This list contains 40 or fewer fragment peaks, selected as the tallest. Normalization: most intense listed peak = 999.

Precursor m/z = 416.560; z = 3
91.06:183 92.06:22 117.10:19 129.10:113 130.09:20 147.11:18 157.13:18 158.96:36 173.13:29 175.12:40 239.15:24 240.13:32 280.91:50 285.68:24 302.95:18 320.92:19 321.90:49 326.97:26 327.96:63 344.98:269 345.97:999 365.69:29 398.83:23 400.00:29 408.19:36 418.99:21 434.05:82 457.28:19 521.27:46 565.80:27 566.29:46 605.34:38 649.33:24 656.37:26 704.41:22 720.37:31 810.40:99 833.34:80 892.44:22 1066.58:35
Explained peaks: 147.11 y1, 408.19 y3, 521.27 y4, 892.44 y7, 129.10 y1-H2O, 130.09 y1-NH3, 457.28 y4-CH4SO, 565.80 y9-H2O²⁺, 566.29 y9-NH3²⁺
Possible peptides: {"VQKEIEINM(ox)K": "90%"}
Modifications: oxidation on M9 | Formula: C53H94N14O18S | Bond coverage: 4 of 9 | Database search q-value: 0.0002 | Protein's organism: Nitrososphaera viennensis | Measured neutral mass: 1246.658 Da

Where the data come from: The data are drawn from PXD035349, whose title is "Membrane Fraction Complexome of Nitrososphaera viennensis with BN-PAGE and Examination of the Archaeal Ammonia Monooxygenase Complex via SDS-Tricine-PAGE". Biological source: Nitrososphaera viennensis EN76. The sample: strain: EN76; material: membrane fraction; medium: freshwater medium with ammonium chloride and pyruvate; setting: continuous bioreactor culture; extract: n-dodecyl-beta-D-maltoside solubilised membrane proteins, gel bands. The digesting enzyme was trypsin. MS used: Q Exactive HF. Fragment m/z values are singly charged equivalents where a charge could be assigned, and as recorded otherwise.